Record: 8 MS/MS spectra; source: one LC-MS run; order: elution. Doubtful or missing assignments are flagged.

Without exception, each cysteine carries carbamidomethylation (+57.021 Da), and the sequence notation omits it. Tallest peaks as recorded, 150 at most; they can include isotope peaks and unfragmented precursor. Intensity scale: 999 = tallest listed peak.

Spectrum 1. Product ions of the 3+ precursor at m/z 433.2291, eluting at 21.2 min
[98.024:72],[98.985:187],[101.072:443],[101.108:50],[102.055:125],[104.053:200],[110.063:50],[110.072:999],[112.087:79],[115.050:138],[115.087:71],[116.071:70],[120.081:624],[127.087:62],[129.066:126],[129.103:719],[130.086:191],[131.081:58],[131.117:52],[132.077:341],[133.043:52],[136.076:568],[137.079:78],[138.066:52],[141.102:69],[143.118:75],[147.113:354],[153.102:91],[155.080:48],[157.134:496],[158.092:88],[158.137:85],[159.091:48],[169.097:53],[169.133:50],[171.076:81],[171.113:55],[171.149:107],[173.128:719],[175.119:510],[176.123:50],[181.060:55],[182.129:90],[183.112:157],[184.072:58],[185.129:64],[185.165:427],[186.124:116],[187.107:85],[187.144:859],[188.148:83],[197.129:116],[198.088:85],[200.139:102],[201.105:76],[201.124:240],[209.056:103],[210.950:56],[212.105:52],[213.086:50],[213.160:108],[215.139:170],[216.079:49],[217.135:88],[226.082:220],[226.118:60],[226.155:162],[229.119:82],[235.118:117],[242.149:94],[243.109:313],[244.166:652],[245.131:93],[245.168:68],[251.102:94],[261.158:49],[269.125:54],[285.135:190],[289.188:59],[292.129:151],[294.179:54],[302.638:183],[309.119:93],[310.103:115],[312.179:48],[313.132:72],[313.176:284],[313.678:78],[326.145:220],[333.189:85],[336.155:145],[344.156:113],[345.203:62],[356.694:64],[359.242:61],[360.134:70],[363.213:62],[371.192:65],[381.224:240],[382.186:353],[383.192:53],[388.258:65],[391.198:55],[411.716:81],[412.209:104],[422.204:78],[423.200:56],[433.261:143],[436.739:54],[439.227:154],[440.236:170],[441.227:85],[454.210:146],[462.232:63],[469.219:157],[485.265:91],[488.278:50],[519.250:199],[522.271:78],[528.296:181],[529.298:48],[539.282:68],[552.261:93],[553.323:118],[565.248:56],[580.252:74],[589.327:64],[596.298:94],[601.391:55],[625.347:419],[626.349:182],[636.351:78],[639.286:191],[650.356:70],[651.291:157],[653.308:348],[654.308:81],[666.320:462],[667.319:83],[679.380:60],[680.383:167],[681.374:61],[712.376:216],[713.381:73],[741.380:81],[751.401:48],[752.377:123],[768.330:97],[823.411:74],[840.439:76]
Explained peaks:
- y1 +K, 147.11
- y2 +P, 244.17
- y3 +H, 381.22
- y4 +F, 528.30
- y5 +P, 625.35
- y5²⁺, 313.18
- y6 +S, 712.38
- y6²⁺, 356.69
- y7 +Q, 840.44
- b2 +NQ, 243.11
- b3 +T, 344.16
- y1-H2O, 129.10
- y1-NH3, 130.09
- y2-H2O, 226.16
- y3-H2O, 363.21
- y7-NH3, 823.41
- y7-H2O²⁺, 411.72
- y7-NH3²⁺, 412.21
- b2-NH3, 226.08
- b3-H2O, 326.15
- b4-H2O, 439.23
- int(PFH), 382.19
- int(SPFH), 469.22
- Imm-Q, 101.07
- Imm-K, 101.11
- Imm-H, 110.07
- Imm-F, 120.08
- y2+i, 245.17
- y5²⁺+i, 313.68
- int(PFH)+i, 383.19
- y4+i, 529.30
- y5+i, 626.35
- y6+i, 713.38
Suggested sequence: NQTLQSPFHPK picked at isotope +1
Confidence: 90%
Modified residues: none | Formula: C58H89N17O17 | Residues the ladder does not order: N1-Q2

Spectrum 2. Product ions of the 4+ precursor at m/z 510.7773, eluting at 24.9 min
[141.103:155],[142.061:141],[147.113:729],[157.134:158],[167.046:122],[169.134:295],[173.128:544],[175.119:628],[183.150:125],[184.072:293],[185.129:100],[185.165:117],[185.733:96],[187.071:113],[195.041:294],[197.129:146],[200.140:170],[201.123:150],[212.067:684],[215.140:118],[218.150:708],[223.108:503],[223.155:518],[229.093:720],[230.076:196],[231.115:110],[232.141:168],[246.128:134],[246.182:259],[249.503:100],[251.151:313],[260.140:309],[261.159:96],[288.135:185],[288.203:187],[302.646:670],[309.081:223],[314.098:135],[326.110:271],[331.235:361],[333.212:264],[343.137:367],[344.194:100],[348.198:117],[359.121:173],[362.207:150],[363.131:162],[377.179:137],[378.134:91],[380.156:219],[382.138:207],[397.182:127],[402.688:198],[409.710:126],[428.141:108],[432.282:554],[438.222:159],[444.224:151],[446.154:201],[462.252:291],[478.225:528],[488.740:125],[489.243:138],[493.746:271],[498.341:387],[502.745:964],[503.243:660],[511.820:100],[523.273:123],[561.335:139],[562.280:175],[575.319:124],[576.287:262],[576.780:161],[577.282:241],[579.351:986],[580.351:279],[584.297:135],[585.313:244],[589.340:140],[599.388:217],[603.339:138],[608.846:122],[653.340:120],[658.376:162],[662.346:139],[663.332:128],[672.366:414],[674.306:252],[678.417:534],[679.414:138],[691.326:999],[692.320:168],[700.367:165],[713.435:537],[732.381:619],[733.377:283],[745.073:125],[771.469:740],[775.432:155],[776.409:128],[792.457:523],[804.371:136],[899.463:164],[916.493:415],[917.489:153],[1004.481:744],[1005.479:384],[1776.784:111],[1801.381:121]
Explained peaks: none made
Suggested sequence: no confident match

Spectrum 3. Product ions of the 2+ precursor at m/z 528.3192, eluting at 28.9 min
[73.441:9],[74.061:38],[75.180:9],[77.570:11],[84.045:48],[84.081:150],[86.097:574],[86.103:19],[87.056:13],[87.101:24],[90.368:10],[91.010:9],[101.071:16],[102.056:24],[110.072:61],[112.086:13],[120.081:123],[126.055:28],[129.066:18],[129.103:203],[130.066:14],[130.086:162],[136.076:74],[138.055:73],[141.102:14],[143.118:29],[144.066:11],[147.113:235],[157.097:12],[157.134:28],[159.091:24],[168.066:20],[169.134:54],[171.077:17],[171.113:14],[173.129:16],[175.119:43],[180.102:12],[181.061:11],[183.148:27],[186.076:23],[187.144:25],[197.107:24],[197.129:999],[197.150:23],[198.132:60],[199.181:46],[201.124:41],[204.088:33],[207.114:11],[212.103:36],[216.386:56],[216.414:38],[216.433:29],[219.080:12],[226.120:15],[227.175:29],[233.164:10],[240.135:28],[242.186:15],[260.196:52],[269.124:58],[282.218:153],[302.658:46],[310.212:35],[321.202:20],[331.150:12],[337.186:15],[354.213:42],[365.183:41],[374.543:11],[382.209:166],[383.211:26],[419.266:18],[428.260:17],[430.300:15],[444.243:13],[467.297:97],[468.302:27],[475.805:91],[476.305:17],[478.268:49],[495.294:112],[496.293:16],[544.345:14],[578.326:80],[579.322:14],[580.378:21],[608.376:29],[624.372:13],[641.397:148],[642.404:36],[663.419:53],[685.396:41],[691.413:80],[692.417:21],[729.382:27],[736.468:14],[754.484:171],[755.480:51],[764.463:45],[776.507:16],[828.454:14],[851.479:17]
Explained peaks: none made
Suggested sequence: unknown

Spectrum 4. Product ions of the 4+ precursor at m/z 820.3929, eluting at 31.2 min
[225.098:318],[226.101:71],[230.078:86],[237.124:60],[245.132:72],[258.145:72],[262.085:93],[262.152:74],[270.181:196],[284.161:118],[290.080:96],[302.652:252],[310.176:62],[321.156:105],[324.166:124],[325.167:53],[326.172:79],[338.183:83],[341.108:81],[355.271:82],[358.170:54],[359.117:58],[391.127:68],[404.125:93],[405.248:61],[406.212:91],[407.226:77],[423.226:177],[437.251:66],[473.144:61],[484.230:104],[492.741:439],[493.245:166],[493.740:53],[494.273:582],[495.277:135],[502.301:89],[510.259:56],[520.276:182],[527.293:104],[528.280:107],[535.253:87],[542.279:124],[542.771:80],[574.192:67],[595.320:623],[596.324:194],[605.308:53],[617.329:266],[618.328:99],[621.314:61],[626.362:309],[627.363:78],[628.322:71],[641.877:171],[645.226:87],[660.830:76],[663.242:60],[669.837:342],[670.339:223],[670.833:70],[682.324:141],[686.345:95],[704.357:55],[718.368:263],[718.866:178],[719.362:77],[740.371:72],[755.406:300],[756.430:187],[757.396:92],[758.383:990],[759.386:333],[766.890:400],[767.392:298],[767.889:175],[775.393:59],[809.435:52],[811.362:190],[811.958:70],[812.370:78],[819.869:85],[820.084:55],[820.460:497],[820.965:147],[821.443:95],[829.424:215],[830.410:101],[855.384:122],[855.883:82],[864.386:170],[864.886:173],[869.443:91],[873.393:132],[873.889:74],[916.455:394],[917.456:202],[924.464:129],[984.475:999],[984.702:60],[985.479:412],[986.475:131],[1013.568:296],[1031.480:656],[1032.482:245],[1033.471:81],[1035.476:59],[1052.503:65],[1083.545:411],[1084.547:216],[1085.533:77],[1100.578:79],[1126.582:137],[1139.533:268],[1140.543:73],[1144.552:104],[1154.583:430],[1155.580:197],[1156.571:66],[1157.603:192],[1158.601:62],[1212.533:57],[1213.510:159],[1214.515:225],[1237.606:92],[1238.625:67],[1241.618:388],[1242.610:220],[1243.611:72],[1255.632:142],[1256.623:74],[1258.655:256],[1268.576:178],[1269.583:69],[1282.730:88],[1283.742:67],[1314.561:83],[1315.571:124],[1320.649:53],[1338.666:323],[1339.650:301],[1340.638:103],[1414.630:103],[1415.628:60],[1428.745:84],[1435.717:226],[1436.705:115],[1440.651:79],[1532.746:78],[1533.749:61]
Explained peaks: none made
Suggested sequence: no confident match

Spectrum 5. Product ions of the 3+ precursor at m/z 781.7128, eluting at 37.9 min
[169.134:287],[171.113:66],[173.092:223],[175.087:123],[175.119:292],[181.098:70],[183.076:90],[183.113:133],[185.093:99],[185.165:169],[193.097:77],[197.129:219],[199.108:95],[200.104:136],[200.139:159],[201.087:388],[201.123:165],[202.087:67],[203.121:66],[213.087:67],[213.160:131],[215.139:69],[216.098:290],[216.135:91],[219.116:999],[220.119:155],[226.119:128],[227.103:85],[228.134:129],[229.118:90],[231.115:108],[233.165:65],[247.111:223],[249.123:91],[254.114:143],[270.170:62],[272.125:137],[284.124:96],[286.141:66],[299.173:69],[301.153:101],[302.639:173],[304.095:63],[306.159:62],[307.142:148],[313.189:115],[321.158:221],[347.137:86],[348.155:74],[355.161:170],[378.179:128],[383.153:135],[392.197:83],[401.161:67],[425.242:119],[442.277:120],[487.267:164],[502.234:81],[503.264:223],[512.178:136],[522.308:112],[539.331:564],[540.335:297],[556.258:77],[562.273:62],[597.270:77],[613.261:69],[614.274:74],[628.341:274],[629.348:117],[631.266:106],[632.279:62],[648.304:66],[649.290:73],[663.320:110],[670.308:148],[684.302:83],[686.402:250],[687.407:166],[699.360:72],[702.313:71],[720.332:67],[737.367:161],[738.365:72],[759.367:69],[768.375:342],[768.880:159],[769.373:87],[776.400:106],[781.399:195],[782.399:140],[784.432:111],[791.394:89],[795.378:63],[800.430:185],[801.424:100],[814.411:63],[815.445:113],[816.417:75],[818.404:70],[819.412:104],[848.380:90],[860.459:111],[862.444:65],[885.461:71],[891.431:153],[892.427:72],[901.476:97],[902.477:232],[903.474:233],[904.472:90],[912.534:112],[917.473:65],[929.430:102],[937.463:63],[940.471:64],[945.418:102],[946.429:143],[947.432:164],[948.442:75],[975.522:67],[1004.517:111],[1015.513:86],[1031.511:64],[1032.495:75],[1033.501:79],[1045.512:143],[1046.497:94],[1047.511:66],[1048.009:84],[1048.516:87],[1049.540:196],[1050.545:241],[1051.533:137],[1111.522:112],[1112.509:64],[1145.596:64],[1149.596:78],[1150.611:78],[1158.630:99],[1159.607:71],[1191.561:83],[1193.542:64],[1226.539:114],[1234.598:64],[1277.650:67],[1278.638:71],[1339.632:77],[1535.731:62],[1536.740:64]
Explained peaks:
- y1 +R, 175.12
- y4 +YSH, 562.27
- y5 +T, 663.32
- y6 +L, 776.40
- y7 +D, 891.43
- y8 +L, 1004.52
- y10 +TE, 1234.60
- b2 +QP, 226.12
- b12, 1339.63
- b5-NH3, 512.18
- b7-H2O, 737.37
- b11-NH3, 1193.54
- b7-H2O+i, 738.37
- y7+i, 892.43
Suggested sequence: QPGMDLIPEQTELDLTYSHR
Confidence: 85%
Modified residues: none | Formula: C101H159N27O35S | Residues the ladder does not order: Q1-P2, G3-Q10, T11-E12, Y17-H19
Probable second peptide in the scan: M[Oxidation]VPSKPM[Oxidation]CVEVFSEFPPLGR, charge 3, m/z 780.38; its peaks: b2 247.11, y4 442.28, y5 539.33, y6 686.40, y7 815.45, y8 902.48, y9 1049.54, y11 1277.65

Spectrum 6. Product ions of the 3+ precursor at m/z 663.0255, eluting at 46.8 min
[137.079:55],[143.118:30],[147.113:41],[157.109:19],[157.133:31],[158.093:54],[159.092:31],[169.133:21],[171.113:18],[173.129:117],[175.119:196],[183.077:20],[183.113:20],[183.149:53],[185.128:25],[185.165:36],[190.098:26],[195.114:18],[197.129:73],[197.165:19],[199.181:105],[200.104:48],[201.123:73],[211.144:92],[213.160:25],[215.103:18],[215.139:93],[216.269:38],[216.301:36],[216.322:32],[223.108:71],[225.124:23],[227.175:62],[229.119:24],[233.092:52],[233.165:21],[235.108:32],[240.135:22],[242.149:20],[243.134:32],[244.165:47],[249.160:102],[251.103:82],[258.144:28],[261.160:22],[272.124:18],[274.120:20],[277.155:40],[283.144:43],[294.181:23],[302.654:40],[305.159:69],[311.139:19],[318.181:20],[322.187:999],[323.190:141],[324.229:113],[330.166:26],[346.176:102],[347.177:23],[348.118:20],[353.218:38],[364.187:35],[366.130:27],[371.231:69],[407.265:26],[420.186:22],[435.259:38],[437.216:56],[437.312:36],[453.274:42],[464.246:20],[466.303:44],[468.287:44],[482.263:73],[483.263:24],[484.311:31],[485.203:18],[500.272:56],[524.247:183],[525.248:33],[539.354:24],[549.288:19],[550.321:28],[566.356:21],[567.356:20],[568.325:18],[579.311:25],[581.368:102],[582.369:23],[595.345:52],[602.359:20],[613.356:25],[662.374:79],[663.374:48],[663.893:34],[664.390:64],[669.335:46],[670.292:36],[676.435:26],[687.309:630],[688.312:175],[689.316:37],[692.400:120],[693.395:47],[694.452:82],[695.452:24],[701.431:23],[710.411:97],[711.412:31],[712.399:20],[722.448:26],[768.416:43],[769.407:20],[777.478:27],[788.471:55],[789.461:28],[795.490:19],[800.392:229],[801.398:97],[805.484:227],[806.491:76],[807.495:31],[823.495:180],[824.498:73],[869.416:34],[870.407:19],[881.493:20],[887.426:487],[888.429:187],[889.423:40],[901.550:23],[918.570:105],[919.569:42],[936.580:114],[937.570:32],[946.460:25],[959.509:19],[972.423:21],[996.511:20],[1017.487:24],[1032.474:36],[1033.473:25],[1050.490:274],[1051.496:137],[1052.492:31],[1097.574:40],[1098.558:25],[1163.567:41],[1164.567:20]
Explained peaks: none made
Suggested sequence: not identified

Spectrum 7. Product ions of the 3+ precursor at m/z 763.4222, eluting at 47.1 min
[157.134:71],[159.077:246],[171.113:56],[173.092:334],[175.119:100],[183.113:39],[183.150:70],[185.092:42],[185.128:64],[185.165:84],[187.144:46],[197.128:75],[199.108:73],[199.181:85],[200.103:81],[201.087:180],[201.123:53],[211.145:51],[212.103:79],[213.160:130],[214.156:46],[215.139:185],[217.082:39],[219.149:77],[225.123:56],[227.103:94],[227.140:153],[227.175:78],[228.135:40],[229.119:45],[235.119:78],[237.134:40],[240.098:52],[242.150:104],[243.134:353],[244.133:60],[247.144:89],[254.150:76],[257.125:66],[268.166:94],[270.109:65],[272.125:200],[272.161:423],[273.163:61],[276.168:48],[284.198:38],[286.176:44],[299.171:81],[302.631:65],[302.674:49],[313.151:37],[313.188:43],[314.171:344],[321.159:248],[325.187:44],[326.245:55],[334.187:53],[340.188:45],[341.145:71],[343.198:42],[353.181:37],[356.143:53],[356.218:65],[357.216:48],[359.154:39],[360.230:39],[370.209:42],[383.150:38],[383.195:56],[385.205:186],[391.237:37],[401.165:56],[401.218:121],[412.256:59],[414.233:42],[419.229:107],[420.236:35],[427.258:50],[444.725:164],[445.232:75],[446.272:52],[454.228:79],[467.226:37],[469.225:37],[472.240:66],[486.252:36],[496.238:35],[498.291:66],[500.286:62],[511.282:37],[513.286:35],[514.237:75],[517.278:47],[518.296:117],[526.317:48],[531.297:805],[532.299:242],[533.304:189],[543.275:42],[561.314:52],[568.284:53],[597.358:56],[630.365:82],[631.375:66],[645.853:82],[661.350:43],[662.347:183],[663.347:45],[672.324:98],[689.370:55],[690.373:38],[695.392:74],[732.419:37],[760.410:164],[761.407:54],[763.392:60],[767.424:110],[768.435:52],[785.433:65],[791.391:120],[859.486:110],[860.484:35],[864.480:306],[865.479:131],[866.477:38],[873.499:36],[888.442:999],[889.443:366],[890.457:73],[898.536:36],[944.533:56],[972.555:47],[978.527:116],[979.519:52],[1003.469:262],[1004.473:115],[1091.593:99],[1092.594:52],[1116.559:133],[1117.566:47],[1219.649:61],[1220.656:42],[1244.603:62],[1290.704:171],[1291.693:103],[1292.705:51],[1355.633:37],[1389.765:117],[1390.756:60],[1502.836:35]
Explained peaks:
- y1 +R, 175.12
- y2 +T, 276.17
- y5 +IHY, 689.37
- b2 +AS, 159.08
- b8²⁺, 401.22
- b14, 1389.77
- b14²⁺, 695.39
- b15 +L, 1502.84
- y6-NH3²⁺, 385.21
- b7-H2O²⁺, 314.17
- y5+i, 690.37
- b14+i, 1390.76
Suggested sequence: ASGVSRSRSPPPLPLPIHYTR
Confidence: 25%

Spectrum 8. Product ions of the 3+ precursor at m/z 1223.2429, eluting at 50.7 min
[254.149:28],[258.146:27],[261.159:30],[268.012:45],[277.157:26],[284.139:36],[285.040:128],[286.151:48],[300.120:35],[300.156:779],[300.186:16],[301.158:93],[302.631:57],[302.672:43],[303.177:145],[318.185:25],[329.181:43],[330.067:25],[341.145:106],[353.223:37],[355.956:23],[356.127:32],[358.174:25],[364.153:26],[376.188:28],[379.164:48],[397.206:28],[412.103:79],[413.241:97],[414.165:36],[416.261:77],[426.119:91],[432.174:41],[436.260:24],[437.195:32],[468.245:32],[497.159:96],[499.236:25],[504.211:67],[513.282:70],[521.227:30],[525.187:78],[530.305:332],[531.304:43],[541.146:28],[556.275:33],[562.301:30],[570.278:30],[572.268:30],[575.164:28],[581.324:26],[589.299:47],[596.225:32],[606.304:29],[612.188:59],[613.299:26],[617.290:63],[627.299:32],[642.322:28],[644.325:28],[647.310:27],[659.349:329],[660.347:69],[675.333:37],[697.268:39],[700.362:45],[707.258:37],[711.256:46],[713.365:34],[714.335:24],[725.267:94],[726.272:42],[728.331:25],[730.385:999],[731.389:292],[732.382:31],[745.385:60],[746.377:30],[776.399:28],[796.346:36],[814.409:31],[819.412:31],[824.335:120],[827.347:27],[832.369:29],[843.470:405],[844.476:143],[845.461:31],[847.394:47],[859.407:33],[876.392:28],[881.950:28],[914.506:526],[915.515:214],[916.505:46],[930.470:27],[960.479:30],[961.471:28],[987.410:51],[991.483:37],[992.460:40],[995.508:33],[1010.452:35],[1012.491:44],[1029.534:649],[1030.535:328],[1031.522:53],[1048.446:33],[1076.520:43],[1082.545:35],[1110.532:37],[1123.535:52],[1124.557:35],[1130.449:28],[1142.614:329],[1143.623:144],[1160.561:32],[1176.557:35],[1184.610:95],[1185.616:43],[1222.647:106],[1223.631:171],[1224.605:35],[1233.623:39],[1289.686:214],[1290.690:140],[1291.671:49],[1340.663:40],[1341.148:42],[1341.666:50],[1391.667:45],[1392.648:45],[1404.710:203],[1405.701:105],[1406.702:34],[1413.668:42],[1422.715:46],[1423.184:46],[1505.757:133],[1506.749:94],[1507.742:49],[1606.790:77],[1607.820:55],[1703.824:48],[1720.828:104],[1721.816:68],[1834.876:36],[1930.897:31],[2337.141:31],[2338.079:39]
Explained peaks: none made
Suggested sequence: none found

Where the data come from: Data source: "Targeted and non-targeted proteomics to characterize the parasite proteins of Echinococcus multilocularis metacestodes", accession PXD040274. Sample from Echinococcus multilocularis. Recorded for this sample: material: metacestode vesicle tissue; method: nanoLC C18, Q Exactive, data-dependent label-free. The enzyme used for digestion was trypsin. For these spectra the fragmentation method was HCD.